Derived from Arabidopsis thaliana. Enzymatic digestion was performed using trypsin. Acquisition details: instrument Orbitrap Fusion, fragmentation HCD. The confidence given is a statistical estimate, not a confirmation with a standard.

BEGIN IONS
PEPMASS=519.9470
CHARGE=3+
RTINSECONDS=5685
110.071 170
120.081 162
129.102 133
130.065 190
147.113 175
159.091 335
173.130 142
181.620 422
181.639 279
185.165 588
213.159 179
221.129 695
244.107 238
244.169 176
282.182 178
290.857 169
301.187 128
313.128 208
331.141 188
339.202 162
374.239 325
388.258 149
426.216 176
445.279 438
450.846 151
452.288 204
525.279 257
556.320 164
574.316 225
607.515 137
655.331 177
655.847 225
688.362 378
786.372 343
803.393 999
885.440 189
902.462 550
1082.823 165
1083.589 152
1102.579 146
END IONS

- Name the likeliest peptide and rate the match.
  VLGWSIVDNEAGGLK
Estimated probability: 0.99
Not ruled out: none close

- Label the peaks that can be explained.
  {"803.393": "y8", "185.165": "a2", "902.462": "y9", "445.279": "y5", "688.362": "y7", "786.372": "y8-17", "159.091": "imm. W", "374.239": "y4", "525.279": "b5-18", "244.107": "int. GW", "574.316": "y6", "885.440": "y9-17", "331.141": "int. GWS", "213.159": "b2", "147.113": "y1", "1102.579": "y11", "129.102": "y1-18"}

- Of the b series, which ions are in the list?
  b2.

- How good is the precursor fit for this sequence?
  A theoretical m/z of 519.9472 puts the error at -0.4 ppm.

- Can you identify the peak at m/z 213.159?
  The m/z 213.159 peak is b2, meaning the first 2 residues (VL), charge 1+.

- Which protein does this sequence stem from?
  Probable pterin-4-alpha-carbinolamine dehydratase, chloroplastic (ATP1, Q9LU63), residues 126 to 140 (not unique: other genes encoding it, 1).